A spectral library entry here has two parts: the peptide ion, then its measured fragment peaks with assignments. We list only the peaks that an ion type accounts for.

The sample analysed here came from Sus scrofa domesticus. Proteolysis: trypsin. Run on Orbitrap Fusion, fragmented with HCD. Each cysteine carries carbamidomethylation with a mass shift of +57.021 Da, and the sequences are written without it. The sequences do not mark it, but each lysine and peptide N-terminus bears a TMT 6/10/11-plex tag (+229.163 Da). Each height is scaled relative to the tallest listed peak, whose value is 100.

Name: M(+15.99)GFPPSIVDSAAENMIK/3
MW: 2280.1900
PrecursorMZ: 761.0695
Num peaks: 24
120.081 19 imm(F)
230.170 54 tag ion
264.134 12 internal PPS-H2O
282.145 6 internal PPS
376.276 100 y1
434.231 4 b2
489.360 41 y2
517.297 11 b3-CH4SO
553.301 6 a3
581.295 57 b3
609.324 9 internal PPSIVD
620.399 15 y3
678.347 7 b4
734.443 19 y4
798.434 5 b6-CH4SO
844.421 21 b6-H2O
846.453 6 y5-NH3
862.432 20 b6
863.488 8 y5
911.516 7 b7-CH4SO
934.522 13 y6
947.519 4 a7
975.516 22 b7
1005.560 5 y7
Confidence: 0.99

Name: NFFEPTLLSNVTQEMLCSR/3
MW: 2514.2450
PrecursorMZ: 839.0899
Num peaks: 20
102.055 12 imm(E)
120.081 91 imm(F)
175.119 17 y1
230.170 100 tag ion
262.151 9 y2
344.213 11 b1
422.181 14 y3
491.281 21 b2
535.265 15 y4
638.349 27 b3
666.304 21 y5
739.395 11 a4
767.391 94 b4
795.346 17 y6
923.406 14 y7
947.480 36 b6-H2O
965.490 40 b6
1024.452 46 y8
1060.561 8 b7-H2O
1078.573 16 b7
Confidence: 0.99

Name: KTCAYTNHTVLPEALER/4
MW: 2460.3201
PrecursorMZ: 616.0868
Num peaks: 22
110.071 76 imm(H)
136.076 11 imm(Y)
158.092 7 y1-NH3
175.119 44 y1
230.170 56 tag ion
298.139 11 internal PEA
357.693 8 y6²⁺
411.227 6 internal LPEA
424.756 6 b3²⁺
460.275 14 b4²⁺
488.283 22 y4
512.604 6 b9³⁺
541.807 24 b5²⁺
583.319 7 b11³⁺
592.331 27 b6²⁺
640.345 12 b7-H2O²⁺
649.352 100 b7²⁺
697.353 6 y6-NH3
714.378 69 y6
827.463 25 y7
926.527 23 y8
1027.571 12 y9
Confidence: 0.99

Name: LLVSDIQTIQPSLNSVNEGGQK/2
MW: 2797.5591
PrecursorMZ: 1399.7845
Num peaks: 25
230.170 75 tag ion
242.150 6 internal IQ
315.259 18 a1
343.254 44 b1
376.275 29 y1
428.341 8 a2
456.338 66 b2
555.407 46 b3
561.359 7 y3
618.377 34 y4
642.440 15 b4
739.458 6 b5-H2O
747.419 15 y5
757.465 100 b5
861.460 25 y6
870.548 15 b6
960.527 7 y7
998.608 27 b7
1081.651 10 b8-H2O
1082.638 9 b8-NH3
1099.652 14 b8
1194.730 12 b9-H2O
1340.802 11 b10
1458.773 10 y12
1459.769 13 y12 iso1
Confidence: 0.99

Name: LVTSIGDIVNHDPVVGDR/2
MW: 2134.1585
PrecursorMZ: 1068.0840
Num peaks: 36
110.071 4 imm(H)
175.119 22 y1
197.128 4 internal PV
230.170 91 tag ion
315.259 25 a1
343.254 48 b1
347.167 4 y3
367.135 3 internal NHD
414.327 3 a2
442.322 17 b2
446.235 3 y4
515.376 3 a3
543.370 8 b3
612.391 5 b4-H2O
624.345 3 y6-H2O
625.331 4 y6-NH3
630.403 12 b4
642.356 100 y6
715.491 3 a5
725.476 3 b5-H2O
743.482 5 b5
747.411 6 b12²⁺
757.384 4 y7
800.508 4 b6
845.471 3 b14²⁺
894.443 3 y8
915.532 23 b7
1008.484 3 y9
1028.616 5 b8
1059.070 6 p-H2O²⁺
1059.568 25 p-NH3²⁺
1127.687 3 b9
1220.635 7 y11
1241.722 3 b10
1392.677 4 y13
1493.805 5 b12
Confidence: 0.99

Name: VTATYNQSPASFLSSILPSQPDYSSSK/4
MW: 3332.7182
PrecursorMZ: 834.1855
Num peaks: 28
101.071 15 imm(Q)
120.081 32 imm(F)
136.075 39 imm(Y)
230.170 60 tag ion
238.118 22 internal SPA-H2O
256.129 10 internal SPA
295.140 13 internal QSP-H2O
313.151 10 internal QSP
329.238 12 b1
348.191 6 internal SFL
376.275 100 y1
463.307 22 y2
473.328 35 a3
501.325 14 b3
506.761 10 y7²⁺
550.340 32 y3
561.786 12 y8-H2O²⁺
584.358 9 b4-H2O
602.371 40 b4
637.371 31 y4
747.429 13 b5-H2O
765.434 22 b5
800.433 27 y5
879.475 23 b6
1007.534 25 b7
1012.513 57 y7
1094.565 44 b8
1324.664 12 y10
Confidence: 0.99